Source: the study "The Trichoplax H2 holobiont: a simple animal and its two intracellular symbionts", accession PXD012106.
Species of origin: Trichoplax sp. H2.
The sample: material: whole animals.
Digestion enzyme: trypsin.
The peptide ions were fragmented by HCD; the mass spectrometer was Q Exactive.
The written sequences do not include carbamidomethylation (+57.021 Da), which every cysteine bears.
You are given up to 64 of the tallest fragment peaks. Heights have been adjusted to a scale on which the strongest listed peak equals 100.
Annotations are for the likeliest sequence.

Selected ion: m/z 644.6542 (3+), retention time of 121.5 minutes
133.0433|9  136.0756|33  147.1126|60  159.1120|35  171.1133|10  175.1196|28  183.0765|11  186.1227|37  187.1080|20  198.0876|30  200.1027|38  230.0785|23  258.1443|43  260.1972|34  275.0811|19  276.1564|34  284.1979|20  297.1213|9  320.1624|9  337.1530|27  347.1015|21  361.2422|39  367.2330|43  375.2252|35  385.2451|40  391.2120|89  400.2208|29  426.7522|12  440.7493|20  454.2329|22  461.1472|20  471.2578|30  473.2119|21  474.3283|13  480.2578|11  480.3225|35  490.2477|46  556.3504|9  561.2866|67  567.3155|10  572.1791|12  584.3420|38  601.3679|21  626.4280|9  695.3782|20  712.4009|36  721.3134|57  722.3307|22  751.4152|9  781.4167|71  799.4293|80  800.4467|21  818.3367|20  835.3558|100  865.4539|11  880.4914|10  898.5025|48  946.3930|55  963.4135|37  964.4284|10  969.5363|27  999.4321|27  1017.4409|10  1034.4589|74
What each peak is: 133.0433 is imm(C(cam)); 147.1126 is y1; 159.1120 is internal-SV-CO; 171.1133 is internal-VA; 187.1080 is internal-SV; 200.1027 is internal-AQ; 230.0785 is internal-DN; 258.1443 is y2-H2O; 275.0811 is internal-NC; 276.1564 is y2; 347.1015 is internal-CAD; 375.2252 is y3; 391.2120 is b7-H2O 2+; 400.2208 is b7 2+; 440.7493 is b8-H2O 2+; 454.2329 is b4-NH3; 461.1472 is internal-NCAD; 471.2578 is b4; 473.2119 is y8-H2O 2+; 490.2477 is y4; 561.2866 is y5; 567.3155 is b5-NH3; 584.3420 is b5; 695.3782 is b6-NH3; 712.4009 is b6; 721.3134 is y6; 781.4167 is b7-H2O; 799.4293 is b7; 818.3367 is y7-NH3; 835.3558 is y7; 880.4914 is b8-H2O; 898.5025 is b8; 946.3930 is y8-NH3; 963.4135 is y8; 969.5363 is b9; 1017.4409 is y9-NH3; 1034.4589 is y9
Sequence: KLDNLQSVAQNCADVEK (confidence 99%)
Formula: C79H134N24O30S
Precursor mass error: -0.6 ppm
Share of listed intensity explained: 70%
Measured neutral mass: 1930.941 Da